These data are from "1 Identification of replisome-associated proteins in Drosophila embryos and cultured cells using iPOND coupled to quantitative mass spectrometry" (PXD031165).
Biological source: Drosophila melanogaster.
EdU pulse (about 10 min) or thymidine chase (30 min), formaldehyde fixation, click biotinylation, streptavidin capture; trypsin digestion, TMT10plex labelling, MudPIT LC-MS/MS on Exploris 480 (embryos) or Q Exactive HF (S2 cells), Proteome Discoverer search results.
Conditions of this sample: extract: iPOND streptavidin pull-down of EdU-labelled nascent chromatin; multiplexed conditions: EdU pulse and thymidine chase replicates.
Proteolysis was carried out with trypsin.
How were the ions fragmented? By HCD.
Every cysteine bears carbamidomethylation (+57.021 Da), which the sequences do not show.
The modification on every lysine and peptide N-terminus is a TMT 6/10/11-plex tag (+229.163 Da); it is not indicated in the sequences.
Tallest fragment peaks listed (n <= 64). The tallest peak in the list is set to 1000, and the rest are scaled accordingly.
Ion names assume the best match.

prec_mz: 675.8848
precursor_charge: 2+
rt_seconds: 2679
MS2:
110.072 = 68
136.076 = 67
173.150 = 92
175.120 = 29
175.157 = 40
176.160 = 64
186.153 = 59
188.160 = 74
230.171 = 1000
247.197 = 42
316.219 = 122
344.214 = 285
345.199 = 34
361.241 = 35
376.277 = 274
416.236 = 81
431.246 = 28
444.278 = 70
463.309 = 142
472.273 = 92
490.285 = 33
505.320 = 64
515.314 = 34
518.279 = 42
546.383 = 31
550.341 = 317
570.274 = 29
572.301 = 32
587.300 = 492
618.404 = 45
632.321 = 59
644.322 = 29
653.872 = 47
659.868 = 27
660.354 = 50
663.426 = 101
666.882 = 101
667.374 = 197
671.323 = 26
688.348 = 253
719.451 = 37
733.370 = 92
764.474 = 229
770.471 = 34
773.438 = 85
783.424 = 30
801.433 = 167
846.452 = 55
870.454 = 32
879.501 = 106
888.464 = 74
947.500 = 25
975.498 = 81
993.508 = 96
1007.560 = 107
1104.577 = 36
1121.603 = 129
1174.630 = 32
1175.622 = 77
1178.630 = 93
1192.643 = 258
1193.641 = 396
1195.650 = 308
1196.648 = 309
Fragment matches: cleaved tag 230.171, a1+ 316.219, b1+ 344.214, y1+ 376.277, b2+ 431.246, a3+ 490.285, y2+ 505.320, b3+ 518.279, y3+ 618.404, b4+ 632.321, parent-H2O++ 666.882, parent-NH3++ 667.374, y4+ 719.451, b5+ 733.370, b6+ 846.452, a7+ 947.500, b7+ 975.498, y7+ 1007.560
Putative peptide: NSSNTIEK
Confidence in the match: almost certain, 99%
Mods: only the fixed ones
Formula: C51[13C]8H101N13[15N]2O20
Theoretical neutral mass: 1349.7556 Da
Precursor error: -0.4 ppm
Explained intensity: 35%
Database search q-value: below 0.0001
Observed mass: 1349.755 Da
Stretches of unproven order: none